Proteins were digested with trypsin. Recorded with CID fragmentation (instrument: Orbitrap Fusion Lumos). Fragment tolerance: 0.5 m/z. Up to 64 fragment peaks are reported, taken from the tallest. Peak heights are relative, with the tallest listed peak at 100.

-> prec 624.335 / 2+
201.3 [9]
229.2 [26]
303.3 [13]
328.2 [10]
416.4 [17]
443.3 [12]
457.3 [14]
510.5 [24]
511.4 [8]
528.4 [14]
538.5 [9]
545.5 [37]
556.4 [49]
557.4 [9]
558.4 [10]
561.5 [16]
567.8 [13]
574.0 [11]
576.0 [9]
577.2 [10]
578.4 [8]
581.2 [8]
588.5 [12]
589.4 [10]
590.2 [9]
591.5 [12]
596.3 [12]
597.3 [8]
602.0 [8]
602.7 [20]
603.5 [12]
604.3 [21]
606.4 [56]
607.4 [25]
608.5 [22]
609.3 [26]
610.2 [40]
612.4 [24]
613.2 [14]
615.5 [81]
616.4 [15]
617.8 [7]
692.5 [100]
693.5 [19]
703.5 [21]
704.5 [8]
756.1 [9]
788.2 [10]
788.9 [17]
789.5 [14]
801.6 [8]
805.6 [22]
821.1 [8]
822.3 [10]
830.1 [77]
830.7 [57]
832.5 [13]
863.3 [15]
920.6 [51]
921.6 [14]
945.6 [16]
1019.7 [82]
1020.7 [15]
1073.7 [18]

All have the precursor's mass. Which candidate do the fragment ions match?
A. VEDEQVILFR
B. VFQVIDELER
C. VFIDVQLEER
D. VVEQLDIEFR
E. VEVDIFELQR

E (VEVDIFELQR). Matched b and y ions per candidate: 4 for A, 1 for B, 2 for C, 3 for D and 16 for E.

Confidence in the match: very strong, 99%
Peak identities:
201.3: a2
229.2: b2
303.3: y2
328.2: b3
416.4: y3
443.3: b4
510.5: y8 2+
528.4: y4-NH3 or a5
538.5: b5-H2O
545.5: y4
556.4: b5
557.4: b5 13C
615.5: parent-H2O 2+
692.5: y5
693.5: y5 13C
703.5: b6
704.5: b6 13C
805.6: y6
832.5: b7
920.6: y7
921.6: y7 13C
945.6: b8
1019.7: y8
1020.7: y8 13C
1073.7: b9